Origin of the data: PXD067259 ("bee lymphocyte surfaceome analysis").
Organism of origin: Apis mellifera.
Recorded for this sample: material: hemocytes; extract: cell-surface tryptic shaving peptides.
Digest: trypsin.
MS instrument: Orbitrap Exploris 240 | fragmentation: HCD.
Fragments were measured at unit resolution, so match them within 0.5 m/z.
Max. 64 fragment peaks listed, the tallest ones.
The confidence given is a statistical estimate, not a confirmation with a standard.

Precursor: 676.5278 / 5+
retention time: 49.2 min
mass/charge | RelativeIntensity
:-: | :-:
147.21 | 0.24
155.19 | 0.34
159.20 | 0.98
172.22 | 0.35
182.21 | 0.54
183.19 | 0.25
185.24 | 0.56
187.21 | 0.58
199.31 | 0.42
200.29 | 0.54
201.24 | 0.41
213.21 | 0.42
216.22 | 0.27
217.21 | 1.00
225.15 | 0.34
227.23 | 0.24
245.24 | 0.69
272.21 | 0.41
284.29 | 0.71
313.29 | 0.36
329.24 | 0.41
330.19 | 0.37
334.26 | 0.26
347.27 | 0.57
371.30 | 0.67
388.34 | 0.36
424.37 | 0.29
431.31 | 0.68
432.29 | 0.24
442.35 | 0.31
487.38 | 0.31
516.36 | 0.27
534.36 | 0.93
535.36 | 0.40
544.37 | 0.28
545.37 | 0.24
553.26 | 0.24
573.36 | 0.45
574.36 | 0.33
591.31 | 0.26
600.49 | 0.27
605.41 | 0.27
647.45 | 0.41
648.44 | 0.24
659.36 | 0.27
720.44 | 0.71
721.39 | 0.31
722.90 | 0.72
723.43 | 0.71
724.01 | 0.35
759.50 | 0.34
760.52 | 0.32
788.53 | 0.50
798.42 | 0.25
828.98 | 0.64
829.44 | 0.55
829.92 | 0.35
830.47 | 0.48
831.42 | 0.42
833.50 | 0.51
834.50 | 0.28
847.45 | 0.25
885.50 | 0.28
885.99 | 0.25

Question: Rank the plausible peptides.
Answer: QAFPFWLPSKEYDLPDYRGEEYLYSHK
Estimated probability: 0.99
Next best: none found

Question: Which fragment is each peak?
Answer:
- immonium W, 159.20
- y4, 534.36
- y2, 284.29
- y3, 371.30
- y13++, 828.98
- b3, 347.27
- y5, 647.45
- y4 isotope, 535.36
- a2, 172.22
- y14++, 885.50
- y4-H2O, 516.36
- b5, 591.31
- y19+++, 798.42
- y1, 147.21
- y13+++, 553.26

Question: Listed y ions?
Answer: y1, y2, y3, y4, y5, y13, y14 and y19.

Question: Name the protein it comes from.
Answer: Hexamerin 70a (Hex70a, A0A8U0WQF3), residues 238 to 264.